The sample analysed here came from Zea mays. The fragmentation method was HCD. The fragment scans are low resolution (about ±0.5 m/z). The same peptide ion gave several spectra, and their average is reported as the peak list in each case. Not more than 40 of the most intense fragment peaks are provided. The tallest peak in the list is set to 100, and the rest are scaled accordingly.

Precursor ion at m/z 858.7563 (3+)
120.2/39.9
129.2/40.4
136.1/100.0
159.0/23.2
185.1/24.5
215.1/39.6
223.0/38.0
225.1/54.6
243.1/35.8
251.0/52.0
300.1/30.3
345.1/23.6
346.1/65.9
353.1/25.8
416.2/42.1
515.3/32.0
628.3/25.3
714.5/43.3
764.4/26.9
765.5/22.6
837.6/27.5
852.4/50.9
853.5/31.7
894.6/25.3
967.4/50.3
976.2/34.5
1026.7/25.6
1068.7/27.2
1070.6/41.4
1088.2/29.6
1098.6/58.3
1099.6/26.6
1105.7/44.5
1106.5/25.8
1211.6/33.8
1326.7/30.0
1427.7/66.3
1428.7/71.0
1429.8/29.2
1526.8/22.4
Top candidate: YSIASTYN(deam)FVTDLMN(deam)SHLVAGLR - very high
Modified residues: deamidation on N8 and deamidation on N15 | Elemental formula: C115H176N28O37S | Intensity explained: 73% | Cleavages seen: 19 of 22
Ions assigned: 120.2 (imm(F)), 136.1 (imm(Y)), 223.0 (a2), 251.0 (b2), 345.1 (y3), 346.1 (b3-H2O), 416.2 (y4), 515.3 (y5), 628.3 (y6), 714.5 (y13^2), 765.5 (y7), 837.6 (y15^2), 852.4 (y8), 853.5 (y8 iso1), 894.6 (y16^2), 967.4 (y9), 976.2 (y17^2), 1026.7 (y18^2), 1070.6 (y19^2), 1098.6 (y10), 1099.6 (y10 iso1), 1105.7 (y20^2), 1211.6 (y11), 1326.7 (y12), 1427.7 (y13), 1428.7 (y13 iso1), 1526.8 (y14)